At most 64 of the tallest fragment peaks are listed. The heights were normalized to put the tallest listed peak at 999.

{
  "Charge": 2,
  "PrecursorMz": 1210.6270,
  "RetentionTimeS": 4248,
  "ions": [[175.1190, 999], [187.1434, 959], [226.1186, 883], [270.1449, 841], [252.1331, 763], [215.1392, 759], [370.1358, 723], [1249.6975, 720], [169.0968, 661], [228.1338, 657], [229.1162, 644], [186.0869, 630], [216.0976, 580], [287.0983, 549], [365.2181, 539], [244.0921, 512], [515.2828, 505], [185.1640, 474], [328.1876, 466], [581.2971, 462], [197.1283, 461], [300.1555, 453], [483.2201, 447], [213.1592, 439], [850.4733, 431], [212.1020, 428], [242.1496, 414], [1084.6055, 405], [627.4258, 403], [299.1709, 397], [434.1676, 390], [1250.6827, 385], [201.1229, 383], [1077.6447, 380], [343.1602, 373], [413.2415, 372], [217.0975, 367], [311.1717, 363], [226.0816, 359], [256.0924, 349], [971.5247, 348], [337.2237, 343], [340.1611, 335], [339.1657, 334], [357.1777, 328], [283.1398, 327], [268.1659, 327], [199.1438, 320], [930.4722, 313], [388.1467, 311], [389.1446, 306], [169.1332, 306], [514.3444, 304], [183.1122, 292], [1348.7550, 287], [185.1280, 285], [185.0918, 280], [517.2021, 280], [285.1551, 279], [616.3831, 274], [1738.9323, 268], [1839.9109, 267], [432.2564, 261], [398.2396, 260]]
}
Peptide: [Gln->pyro-Glu]-QLLNETNEFVGDKVAYALSLGR
Confidence: probable
Modifications: cyclisation to pyroglutamate on the N-terminus | Molecular formula: C108H170N28O35 | Monoisotopic mass: 2419.2383 Da | Precursor mass error: +0.5 ppm | Intensity explained: 16% | Backbone bonds with an ion: 9 of 21
Peak annotations: 175.1190 = y1, 1249.6975 = y12, 581.2971 = b5, 197.1283 = a2, 850.4733 = y8, 1077.6447 = y10, 1348.7550 = y13, 616.3831 = y6, 1738.9323 = y16, 432.2564 = y4

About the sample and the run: Peptides were generated by digestion with trypsin. Fragmentation was carried out by HCD.